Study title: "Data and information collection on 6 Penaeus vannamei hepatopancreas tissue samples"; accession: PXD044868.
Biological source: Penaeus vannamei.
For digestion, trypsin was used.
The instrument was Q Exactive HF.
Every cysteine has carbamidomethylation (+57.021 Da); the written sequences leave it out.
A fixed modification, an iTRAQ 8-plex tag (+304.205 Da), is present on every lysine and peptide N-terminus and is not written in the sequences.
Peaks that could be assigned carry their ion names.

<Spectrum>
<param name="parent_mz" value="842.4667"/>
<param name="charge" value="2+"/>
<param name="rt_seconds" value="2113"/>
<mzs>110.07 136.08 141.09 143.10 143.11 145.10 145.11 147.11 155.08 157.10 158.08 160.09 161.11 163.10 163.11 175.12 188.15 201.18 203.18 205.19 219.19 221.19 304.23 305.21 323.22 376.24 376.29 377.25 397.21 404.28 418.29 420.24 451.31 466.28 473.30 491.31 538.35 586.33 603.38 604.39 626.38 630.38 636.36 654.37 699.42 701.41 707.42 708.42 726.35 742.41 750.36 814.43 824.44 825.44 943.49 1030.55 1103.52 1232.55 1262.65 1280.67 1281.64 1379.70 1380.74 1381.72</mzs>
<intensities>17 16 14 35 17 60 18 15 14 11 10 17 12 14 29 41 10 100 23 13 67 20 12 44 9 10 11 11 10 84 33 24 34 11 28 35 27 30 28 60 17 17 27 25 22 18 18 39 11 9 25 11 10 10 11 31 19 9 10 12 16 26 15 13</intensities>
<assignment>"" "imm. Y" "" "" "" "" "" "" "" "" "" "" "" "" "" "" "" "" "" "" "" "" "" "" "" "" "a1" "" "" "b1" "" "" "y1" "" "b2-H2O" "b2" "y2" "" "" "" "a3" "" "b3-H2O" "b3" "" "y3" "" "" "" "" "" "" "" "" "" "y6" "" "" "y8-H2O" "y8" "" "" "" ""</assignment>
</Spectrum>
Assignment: VSYPTMYSK
ID confidence: 0.99
Mods: only the fixed ones
Formula: C63[13C]14H122N16[15N]2O21S
Calculated monoisotopic mass: 1682.9163 Da
Precursor mass error: +1.5 ppm
Matched intensity: 25%
Bond coverage: 6 of 8
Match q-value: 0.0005
Order not fixed by the main ion series: P4-M6